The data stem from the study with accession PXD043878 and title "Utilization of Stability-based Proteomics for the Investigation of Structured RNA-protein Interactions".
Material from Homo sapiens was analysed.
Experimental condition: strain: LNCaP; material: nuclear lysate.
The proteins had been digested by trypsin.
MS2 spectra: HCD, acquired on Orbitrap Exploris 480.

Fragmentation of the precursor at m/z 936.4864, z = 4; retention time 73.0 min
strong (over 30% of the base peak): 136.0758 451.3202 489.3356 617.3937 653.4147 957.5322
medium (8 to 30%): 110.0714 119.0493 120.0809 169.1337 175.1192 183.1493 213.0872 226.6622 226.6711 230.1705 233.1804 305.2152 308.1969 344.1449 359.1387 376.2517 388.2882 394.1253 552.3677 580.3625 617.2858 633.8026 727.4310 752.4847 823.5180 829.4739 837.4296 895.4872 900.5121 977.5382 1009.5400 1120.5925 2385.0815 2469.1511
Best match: [TMTpro]-AIQPDAGYYN[Deamidated]DLVPPIGMLNNPM[Oxidation]NAVTTK[TMTpro]
Match confidence: low
Competing matches: [TMTpro]-AIQPDAGYYNDLVPPIGMLNNPM[Oxidation]NAVTTK[TMTpro] with an M+1 precursor (very low); [TMTpro]-AIQPDAGYYNDLVPPIGM[Oxidation]LNNPMNAVTTK[TMTpro] with an M+1 precursor (very low)
Neutral mass: 3741.916 Da
Annotated peaks under the best match: 136.0758 Y immonium, 213.0872 internal-PD, 305.2152 cleaved tag, 308.1969 internal-PPI, 344.1449 internal-N[Deamidated]DL, 359.1387 internal-NPM[Oxidation], 376.2517 b1, 394.1253 internal-YN[Deamidated]D, 451.3202 y1, 489.3356 b2, 552.3677 y2, 617.3937 b3, 653.4147 y3, 752.4847 y4, 823.5180 y5, 829.4739 b5, 900.5121 b6, 957.5322 b7, 977.5382 y16-CH4SO(2+), 1009.5400 y16(2+), 1120.5925 b8